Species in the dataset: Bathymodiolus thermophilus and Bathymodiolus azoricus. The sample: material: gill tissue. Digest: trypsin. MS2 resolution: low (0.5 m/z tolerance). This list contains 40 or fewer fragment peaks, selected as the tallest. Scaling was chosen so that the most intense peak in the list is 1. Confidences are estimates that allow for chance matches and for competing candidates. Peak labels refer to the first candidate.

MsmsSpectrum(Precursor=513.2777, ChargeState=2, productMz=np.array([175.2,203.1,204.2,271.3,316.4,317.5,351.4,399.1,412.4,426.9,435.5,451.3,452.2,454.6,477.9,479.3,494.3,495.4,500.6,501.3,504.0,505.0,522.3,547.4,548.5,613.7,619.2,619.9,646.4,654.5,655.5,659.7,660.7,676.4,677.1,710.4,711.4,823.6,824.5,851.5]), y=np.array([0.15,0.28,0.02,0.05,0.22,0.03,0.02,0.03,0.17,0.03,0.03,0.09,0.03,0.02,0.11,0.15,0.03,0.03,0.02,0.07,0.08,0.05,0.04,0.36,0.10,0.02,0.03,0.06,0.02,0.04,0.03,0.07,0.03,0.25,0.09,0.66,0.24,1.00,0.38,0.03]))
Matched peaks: 351.4 [y3] | 547.4 [y5] | 710.4 [y6] | 823.6 [y7] | 412.4 [y7++] | 477.9 [y8++] | 203.1 [b2] | 316.4 [b3] | 479.3 [b4] | 175.2 [a2] | 451.3 [a4] | 851.5 [a8] | 548.5 [y5 iso1] | 711.4 [y6 iso1] | 824.5 [y7 iso1]
Match: AMLYPVGFK
Reliability: 0.98
Chemical formula: C50H76N10O11S; Error: -0.7 ppm; Cleavages seen: 5 of 8; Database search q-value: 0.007; Residues whose order the peaks leave open: P5-V6, G7-K9